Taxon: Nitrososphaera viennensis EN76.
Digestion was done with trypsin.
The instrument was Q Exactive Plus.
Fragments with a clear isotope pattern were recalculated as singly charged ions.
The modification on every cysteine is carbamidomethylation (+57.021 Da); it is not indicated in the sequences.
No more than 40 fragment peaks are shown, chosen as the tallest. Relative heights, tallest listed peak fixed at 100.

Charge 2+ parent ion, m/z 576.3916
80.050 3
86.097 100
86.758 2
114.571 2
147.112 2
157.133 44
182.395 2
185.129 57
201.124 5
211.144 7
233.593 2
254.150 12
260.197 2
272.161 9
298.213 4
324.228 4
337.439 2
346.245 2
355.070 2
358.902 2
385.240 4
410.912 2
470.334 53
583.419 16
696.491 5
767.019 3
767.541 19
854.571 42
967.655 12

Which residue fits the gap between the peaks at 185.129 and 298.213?
The two peaks differ by 113.084; this matches leucine or isoleucine (L/I), residue mass 113.084.

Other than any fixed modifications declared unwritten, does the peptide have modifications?
No.

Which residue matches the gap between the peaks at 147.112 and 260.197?
With a residue mass of 113.084, leucine or isoleucine (L/I) matches the gap of 113.085.

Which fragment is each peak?
147.112 (y1 +K); 260.197 (y2 +L); 470.334 (y4 +PL); 583.419 (y5 +L); 767.541 (y7 +AL); 854.571 (y8 +S); 967.655 (y9 +L); 185.129 (b2 +LA); 298.213 (b3 +L); 385.240 (b4 +S); 157.133 (a2); 201.124 (LS internal); 211.144 (LP internal); 254.150 (ALS-H2O internal); 272.161 (ALS internal); 324.228 (LLP internal); 86.097 (Imm-L/I)

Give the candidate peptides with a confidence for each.
  LALSALLPLLK: 0.99

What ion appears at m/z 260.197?
m/z 260.197 = y2; the last 2 residues (LK), charge 1+.